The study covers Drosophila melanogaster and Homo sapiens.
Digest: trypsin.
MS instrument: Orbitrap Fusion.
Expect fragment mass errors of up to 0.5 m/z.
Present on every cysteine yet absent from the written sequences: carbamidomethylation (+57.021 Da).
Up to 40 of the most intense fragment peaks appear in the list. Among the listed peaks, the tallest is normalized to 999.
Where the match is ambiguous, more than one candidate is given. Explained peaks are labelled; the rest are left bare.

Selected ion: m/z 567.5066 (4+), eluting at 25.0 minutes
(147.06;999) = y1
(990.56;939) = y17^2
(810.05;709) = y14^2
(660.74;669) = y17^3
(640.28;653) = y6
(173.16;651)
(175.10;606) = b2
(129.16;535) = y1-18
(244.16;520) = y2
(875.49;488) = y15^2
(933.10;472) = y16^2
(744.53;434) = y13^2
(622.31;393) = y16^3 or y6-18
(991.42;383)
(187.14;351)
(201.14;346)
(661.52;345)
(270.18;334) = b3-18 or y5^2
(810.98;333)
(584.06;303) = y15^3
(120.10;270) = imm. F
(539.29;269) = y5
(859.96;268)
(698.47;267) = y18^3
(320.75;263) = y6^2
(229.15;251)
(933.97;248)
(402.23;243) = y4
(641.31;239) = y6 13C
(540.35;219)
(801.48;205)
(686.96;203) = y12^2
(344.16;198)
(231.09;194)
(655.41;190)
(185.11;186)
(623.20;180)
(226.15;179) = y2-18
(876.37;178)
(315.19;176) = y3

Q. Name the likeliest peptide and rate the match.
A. {"SSIDDMMDRFNDSITHSAPK": "very high, 99%"}

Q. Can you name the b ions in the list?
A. b2.

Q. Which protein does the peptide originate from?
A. GM14169p (Mad1, Q95S25, Drosophila melanogaster), residues 6 to 25.

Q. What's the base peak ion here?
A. The signal at m/z 147.06 corresponds to y1, namely the last residue (K), charge 1+.